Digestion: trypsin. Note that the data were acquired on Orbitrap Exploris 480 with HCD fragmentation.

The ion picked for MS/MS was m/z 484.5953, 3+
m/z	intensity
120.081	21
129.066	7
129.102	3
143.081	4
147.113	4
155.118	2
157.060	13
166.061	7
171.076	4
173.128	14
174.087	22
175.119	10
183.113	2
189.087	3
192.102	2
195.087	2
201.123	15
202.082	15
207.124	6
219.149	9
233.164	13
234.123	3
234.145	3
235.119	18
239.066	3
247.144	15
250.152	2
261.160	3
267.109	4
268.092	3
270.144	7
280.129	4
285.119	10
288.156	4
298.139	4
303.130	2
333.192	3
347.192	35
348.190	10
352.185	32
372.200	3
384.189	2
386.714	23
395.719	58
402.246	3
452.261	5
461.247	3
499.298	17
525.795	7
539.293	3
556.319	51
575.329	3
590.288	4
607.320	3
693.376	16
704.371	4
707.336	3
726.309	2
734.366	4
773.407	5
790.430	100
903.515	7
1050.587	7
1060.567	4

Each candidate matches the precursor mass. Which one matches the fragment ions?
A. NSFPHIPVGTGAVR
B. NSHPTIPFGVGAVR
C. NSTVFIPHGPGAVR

Candidate C, NSTVFIPHGPGAVR.

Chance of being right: 99%
Explained peaks: 175.12 -> y1, 402.25 -> y4, 499.30 -> y5, 250.15 -> y5++, 556.32 -> y6, 693.38 -> y7, 347.19 -> y7++, 790.43 -> y8, 395.72 -> y8++, 903.52 -> y9, 452.26 -> y9++, 1050.59 -> y10, 525.80 -> y10++, 575.33 -> y11++, 202.08 -> b2, 303.13 -> b3, 539.29 -> y6-NH3, 773.41 -> y8-NH3, 285.12 -> b3-H2O, 384.19 -> b4-H2O, 174.09 -> a2, 129.07 -> internal GA, 171.08 -> internal ST-H2O, 173.13 -> internal TV-CO, 183.11 -> internal TV-H2O, 189.09 -> internal ST, 195.09 -> internal HG, 201.12 -> internal TV, 207.12 -> internal PH-CO, 219.15 -> internal VF-CO, 233.16 -> internal FI-CO, 235.12 -> internal PH, 247.14 -> internal VF, 261.16 -> internal FI, 270.14 -> internal STV-H2O, 288.16 -> internal STV, 348.19 -> internal TVF, 120.08 -> F immonium